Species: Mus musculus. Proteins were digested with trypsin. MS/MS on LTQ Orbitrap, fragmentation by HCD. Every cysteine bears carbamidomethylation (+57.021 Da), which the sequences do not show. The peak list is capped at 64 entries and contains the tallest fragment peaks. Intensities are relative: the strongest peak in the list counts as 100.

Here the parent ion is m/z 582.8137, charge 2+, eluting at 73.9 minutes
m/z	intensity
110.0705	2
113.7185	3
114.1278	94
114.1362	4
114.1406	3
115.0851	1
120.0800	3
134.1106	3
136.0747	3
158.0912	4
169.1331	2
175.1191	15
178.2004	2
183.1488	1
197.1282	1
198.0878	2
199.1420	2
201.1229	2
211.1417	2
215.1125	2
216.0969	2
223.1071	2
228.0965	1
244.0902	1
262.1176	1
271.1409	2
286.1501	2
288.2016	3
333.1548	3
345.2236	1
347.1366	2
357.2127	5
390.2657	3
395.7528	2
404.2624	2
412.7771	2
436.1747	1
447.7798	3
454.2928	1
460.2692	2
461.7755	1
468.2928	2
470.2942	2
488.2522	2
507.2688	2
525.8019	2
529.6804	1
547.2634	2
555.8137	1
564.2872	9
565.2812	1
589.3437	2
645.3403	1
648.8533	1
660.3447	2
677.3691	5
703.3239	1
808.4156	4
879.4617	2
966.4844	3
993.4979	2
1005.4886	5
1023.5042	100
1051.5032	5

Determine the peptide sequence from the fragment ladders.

Precursor at m/z 582.8137 and 2+, hence neutral mass 1163.613 Da.

y series, C-terminal end first, starting from the mass of water plus a proton (19.018):
y1 175.1191: +156.1013 = R
y(n) 507.2688: +332.1497 = a stretch that the mass alone does not identify
y(n) 564.2872: +57.0184 = G
y(n) 677.3691: +113.0819 = L/I
y(n) 808.4156: +131.0465 = M
y(n) 879.4617: +71.0461 = A
y(n) 966.4844: +87.0227 = S
y(n) 1023.5042: +57.0198 = G
Subtract the last y ion from the whole peptide (MH+): 141.12 = L/I with the terminal +28.03

b ladder, read from the N-terminal end, beginning with a proton (1.007):
b2 199.1420: +198.1347 = maybe V + V
b4 357.2127: +158.0707 = a gap that could be A + S, or G + T
b5 488.2522: +131.0395 = M

Together the steps give (+28.03)-LGSAMLG<gap 332.1497>R, with each open stretch written as its mass. L is written for L/I.

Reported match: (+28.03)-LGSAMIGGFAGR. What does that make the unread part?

332.1497 = GFAG (calculated 332.148)
The whole peptide comes to 1163.612 Da, against 1163.613 measured.

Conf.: fairly confident
Annotated peaks:
1023.5042 y11
114.1278 a1
175.1191 y1
564.2872 y6
357.2127 b4
1005.4886 y11-H2O
677.3691 y7
158.0912 y1-NH3
808.4156 y8
966.4844 y10
120.0800 F immonium
333.1548 int. GGFA
286.1501 y3-NH3
547.2634 y6-NH3
347.1366 int. GSAM
488.2522 b5
216.0969 int. GSA
879.4617 y9
215.1125 y2-NH3
507.2688 y5
660.3447 y7-NH3
198.0878 int. GSA-H2O
199.1420 b2
262.1176 int. GGF